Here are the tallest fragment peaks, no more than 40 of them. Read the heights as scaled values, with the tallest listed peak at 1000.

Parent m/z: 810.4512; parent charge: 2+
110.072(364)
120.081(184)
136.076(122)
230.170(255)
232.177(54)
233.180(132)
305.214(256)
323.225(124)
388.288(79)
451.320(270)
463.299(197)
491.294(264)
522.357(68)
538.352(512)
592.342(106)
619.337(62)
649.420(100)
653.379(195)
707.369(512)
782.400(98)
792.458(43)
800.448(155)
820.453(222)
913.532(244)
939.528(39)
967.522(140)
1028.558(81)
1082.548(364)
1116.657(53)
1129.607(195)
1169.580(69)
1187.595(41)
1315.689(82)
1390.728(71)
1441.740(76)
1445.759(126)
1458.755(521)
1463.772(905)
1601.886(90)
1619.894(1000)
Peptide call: [+304.2071]-WTDLFDSK[+304.2071]
Match probability: 0.99
Modified residues: a TMTpro tag on the N-terminus and a TMTpro tag on K8; Precursor error: +1.6 ppm; Explained intensity: 60%; Bond coverage: 7 of 7; From protein: Tripeptidyl-peptidase 2 (TPP2, A0A9F2NHE5); Species: Python bivittatus; Neutral mass: 1618.888 Da
Assignments: 451.32 -> y_1, 538.35 -> y_2, 653.38 -> y_3, 800.45 -> y_4, 913.53 -> y_5, 1028.56 -> y_6, 1129.61 -> y_7, 491.29 -> b_1, 592.34 -> b_2, 707.37 -> b_3, 820.45 -> b_4, 967.52 -> b_5, 1082.55 -> b_6, 1169.58 -> b_7, 463.30 -> a_1, 792.46 -> a_4, 939.53 -> a_5, 1619.89 -> precursor, 120.08 -> imm(F), 305.21 -> intact tag

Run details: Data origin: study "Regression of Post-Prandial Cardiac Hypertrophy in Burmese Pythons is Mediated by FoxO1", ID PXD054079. The sample analysed here came from Python bivittatus. Cleavage enzyme: trypsin. Instrument for these spectra: Q Exactive HF-X. The peak lists were processed by MaxQuant, which moves fragments of known charge to their 1+ m/z.